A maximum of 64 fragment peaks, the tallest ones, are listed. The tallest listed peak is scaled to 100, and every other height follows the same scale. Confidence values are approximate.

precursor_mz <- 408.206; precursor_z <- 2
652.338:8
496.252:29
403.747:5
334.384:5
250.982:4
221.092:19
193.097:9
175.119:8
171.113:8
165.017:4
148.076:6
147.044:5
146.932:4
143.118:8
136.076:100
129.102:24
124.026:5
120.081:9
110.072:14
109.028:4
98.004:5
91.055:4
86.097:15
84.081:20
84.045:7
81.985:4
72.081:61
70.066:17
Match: YGVGYTR
Posterior probability: 0.95
PTMs: none
Formula: C37H54N10O11
Calculated monoisotopic mass: 814.3974 Da
Matched intensity: 57%
Bond coverage: 4 of 6
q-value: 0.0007
Source protein: Uncharacterized protein LOC103519237 (LOC103519237, A0A1S3DJX7)
Location: 194-200
Order taken from the database: G4-T6
Peak labels: 72.08 (immonium V) | 136.08 (immonium Y) | 175.12 (y1) | 193.10 (a2) | 221.09 (b2) | 496.25 (y4) | 652.34 (y6)

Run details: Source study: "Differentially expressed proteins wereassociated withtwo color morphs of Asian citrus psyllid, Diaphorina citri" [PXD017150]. Taxonomy: Diaphorina citri. Enzyme: trypsin. Instrument = Q Exactive.